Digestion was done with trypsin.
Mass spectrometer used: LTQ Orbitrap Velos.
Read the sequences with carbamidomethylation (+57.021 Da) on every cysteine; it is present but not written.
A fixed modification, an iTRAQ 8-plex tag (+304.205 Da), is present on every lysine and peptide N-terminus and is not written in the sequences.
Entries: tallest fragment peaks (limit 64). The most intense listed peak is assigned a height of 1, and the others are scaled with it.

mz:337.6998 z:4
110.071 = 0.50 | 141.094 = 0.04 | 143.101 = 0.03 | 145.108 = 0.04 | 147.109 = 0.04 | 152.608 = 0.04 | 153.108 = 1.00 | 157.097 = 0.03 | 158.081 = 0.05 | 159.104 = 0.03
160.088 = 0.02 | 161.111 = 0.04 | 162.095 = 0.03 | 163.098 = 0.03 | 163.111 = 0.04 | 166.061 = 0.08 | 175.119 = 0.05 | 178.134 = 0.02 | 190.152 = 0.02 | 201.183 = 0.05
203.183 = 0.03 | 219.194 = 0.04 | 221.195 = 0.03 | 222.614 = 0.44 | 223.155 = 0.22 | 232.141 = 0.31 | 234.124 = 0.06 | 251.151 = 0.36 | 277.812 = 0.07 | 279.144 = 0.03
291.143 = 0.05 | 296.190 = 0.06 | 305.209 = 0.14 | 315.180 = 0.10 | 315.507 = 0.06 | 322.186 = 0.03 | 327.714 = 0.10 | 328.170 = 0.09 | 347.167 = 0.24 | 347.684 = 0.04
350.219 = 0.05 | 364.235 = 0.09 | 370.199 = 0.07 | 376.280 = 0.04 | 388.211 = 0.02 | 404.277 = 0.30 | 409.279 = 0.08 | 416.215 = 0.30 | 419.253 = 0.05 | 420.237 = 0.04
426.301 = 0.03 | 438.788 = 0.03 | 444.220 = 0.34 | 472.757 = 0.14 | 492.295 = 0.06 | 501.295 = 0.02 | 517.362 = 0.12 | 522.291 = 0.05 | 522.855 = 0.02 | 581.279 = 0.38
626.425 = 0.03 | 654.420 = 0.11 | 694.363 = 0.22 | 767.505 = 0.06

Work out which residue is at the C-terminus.
R, arginine.

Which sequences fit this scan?
VLHIHPDGR
Assignment confidence: firm

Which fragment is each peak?
mz,ion
175.12,y1+
232.14,y2+
347.17,y3+
444.22,y4+
222.61,y4++
581.28,y5+
291.14,y5++
694.36,y6+
347.68,y6++
416.22,y7++
277.81,y7+++
472.76,y8++
315.51,y8+++
404.28,b1+
517.36,b2+
654.42,b3+
327.71,b3++
767.51,b4+
626.43,a3+
223.16,internal-LH-CO
251.15,internal-LH
364.24,internal-LHI
388.21,internal-HIH
501.30,internal-LHIH
110.07,imm H

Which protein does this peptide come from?
Uncharacterized protein (PTTT1_LOCUS32955, A0A8J9TGE7), residues 291 to 299.